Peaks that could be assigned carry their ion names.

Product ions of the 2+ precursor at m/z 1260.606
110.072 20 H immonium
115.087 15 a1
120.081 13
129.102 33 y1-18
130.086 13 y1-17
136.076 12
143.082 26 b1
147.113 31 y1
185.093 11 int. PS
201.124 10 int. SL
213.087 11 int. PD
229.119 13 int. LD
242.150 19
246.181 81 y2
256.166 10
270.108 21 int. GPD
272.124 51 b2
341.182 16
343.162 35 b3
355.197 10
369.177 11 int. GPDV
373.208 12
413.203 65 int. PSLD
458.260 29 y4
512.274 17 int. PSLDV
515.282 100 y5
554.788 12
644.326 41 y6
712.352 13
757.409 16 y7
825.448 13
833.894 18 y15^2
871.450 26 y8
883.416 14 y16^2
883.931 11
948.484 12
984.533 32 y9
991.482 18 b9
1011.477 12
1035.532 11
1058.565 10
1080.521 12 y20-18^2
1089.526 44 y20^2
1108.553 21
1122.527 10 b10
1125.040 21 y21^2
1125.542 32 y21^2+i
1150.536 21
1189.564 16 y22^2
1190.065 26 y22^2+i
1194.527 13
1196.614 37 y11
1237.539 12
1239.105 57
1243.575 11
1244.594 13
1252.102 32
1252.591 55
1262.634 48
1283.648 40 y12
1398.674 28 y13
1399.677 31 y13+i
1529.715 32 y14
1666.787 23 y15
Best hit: [Carbamyl]-VEAPSLDVHMDSPDINIEGPDVK (99%)
Elemental formula: C107H170N28O40S; Calculated mass: 2519.1850 Da; Matched intensity: 70%; Bond coverage: 17 of 22

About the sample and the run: The sample derives from Homo sapiens. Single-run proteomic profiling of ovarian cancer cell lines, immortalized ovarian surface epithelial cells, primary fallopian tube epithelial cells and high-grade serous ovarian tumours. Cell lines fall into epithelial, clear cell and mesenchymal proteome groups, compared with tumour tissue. Sample conditions: material: cell line; strain: KURAMOCHI. Proteins were digested with trypsin. Fragmentation by HCD.